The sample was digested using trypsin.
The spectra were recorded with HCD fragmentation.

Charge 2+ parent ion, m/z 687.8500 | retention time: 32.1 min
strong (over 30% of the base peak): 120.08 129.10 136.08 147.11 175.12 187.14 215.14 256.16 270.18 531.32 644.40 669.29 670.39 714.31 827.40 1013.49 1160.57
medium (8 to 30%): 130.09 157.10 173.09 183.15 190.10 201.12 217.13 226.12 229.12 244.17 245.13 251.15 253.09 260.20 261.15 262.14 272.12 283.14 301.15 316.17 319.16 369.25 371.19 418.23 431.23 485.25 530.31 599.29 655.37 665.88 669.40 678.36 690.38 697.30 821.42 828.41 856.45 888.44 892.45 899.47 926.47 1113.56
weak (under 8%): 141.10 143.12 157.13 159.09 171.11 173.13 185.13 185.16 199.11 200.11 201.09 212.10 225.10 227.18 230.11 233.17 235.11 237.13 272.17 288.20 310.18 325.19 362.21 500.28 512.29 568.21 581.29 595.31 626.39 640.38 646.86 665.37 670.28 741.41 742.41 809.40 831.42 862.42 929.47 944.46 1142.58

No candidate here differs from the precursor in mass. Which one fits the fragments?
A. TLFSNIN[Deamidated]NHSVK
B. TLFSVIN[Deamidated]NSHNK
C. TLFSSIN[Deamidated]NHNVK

Which one? B, TLFSVIN[Deamidated]NSHNK.

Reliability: 0.90
Fragment ions:
- a2, 187.14
- y7, 827.40
- b2, 215.14
- y6, 714.31
- y1-18, 129.10
- immonium F, 120.08
- y1, 147.11
- y9, 1013.49
- y10, 1160.57
- y1-17, 130.09
- y5, 599.29
- y2, 261.15
- y8, 926.47
- b4-18, 431.23
- y6-17, 697.30
- y4, 485.25
- y7-18, 809.40
- y5-18, 581.29
- b3, 362.21